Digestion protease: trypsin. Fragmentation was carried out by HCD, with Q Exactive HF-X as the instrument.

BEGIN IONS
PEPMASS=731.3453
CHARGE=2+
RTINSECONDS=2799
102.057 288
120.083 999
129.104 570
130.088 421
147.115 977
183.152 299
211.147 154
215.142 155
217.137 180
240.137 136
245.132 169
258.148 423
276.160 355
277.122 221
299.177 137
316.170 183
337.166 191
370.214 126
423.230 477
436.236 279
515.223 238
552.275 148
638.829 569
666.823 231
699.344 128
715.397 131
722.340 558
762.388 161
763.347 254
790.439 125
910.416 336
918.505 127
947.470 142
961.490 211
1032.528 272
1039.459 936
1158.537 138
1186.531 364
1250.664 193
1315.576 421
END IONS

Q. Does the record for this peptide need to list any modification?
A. No modifications to list.

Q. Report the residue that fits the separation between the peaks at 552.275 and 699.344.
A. The two peaks differ by 147.069; this matches phenylalanine (F), residue mass 147.068.

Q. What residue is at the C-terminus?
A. That is lysine (K).

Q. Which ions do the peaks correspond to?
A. 147.115 (y1) | 276.160 (y2) | 423.230 (y3) | 552.275 (y4) | 699.344 (y5) | 947.470 (y7) | 666.823 (y10++) | 515.223 (b4) | 763.347 (b6) | 910.416 (b7) | 1039.459 (b8) | 1186.531 (b9) | 1315.576 (b10) | 129.104 (y1-H2O) | 130.088 (y1-NH3) | 258.148 (y2-H2O) | 102.057 (a1) | 1158.537 (a9) | 722.340 (precursor-H2O++) | 277.122 (int. FE) | 120.083 (imm(F))

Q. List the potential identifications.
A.
1. ERNDTFFEFEK | 99%